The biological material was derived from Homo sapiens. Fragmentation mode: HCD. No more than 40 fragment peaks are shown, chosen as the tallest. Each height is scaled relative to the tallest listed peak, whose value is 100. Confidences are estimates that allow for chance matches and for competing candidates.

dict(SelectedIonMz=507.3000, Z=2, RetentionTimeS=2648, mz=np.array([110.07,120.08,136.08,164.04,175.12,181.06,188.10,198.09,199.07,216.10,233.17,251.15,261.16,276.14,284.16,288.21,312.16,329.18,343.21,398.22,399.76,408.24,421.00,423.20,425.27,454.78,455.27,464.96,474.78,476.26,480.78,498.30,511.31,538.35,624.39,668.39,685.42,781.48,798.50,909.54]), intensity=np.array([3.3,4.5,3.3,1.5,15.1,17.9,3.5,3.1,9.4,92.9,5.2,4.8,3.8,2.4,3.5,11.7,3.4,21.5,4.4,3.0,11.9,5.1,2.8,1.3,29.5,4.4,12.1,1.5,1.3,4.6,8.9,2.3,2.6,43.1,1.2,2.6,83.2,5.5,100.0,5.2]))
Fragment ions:
110.07 → H immonium
120.08 → F immonium
175.12 → y_1
188.10 → a_2
198.09 → b_2-H2O
199.07 → b_2-NH3
216.10 → b_2
233.17 → int(LF-CO)
251.15 → int(LH)
261.16 → int(LF)
288.21 → y_2
312.16 → b_3-NH3
329.18 → b_3
343.21 → y_5++
398.22 → int(FLH)
399.76 → y_6++
408.24 → y_3-NH3
425.27 → y_3
455.27 → y_7-NH3++
476.26 → b_4
498.30 → precursor-H2O++
511.31 → int(LFLH)
538.35 → y_4
668.39 → y_5-NH3
685.42 → y_5
781.48 → y_6-NH3
798.50 → y_6
909.54 → y_7-NH3
Candidates:
#1 SQLFLHLR | 99%
Calculated monoisotopic mass: 1012.5818 Da
Error: +3.6 ppm